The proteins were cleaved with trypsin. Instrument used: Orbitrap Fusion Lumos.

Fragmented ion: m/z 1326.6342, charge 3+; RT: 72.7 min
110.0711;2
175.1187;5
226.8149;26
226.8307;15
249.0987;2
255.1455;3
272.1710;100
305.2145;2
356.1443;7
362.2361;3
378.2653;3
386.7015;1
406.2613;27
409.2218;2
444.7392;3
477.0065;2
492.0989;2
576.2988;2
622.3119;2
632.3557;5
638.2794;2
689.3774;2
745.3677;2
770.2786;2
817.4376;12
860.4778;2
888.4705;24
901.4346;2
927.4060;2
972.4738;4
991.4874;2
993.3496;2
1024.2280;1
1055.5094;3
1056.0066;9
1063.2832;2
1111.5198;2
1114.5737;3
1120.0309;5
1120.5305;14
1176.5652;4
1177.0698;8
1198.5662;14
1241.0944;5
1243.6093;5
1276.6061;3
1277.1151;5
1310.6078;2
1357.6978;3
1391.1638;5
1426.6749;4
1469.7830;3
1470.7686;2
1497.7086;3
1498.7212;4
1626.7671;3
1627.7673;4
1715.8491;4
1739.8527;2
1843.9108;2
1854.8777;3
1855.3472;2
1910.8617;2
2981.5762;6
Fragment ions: 175.1187 -> y1 +R, 272.1710 -> y2 +P, 901.4346 -> y8, 972.4738 -> y9 +A, 1198.5662 -> y11 +PE, 1426.6749 -> y13 +VE, 1497.7086 -> y14 +A, 1626.7671 -> y15 +E, 1739.8527 -> y16 +I, 406.2613 -> b1 +(tmtpro)-T, 632.3557 -> b3 +PE, 689.3774 -> b4 +G, 817.4376 -> b5 +Q, 888.4705 -> b6 +A, 1114.5737 -> b8 +PE, 1243.6093 -> b9 +E, 1469.7830 -> b11 +II, 1715.8491 -> b13 +MD, 1843.9108 -> b14 +Q, 1055.5094 -> b16++ +HE, 1120.0309 -> b17++ +E, 1176.5652 -> b18++ +I, 1241.0944 -> b19++ +E, 1276.6061 -> b20++ +A, 255.1455 -> y2-NH3, 1111.5198 -> b17-NH3++, 378.2653 -> a1, 860.4778 -> a6, 356.1443 -> internal PEE, 110.0711 -> H immonium, 305.2145 -> intact tag, 1120.5305 -> b17++ M+1, 1177.0698 -> b18++ M+1, 1277.1151 -> b20++ M+1, 1498.7212 -> y14 M+1, 1627.7673 -> y15 M+1
Peptide call: (tmtpro)-TPEGQAPEEIIMDQHEEIEAVEPEASAEQVDPR (0.99)
Chemical formula: C162[13C]7H266N42[15N]2O64S
Theoretical neutral mass: 3976.8809 Da
Mass error: -0.0 ppm
Bonds covered: 20 of 32
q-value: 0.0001
Precursor neutral mass: 3976.881 Da
Order not shown by the fragments: P2-E3, P7-E8, M12-D13, H15-E16, V21-E22, P23-E24, S26-D31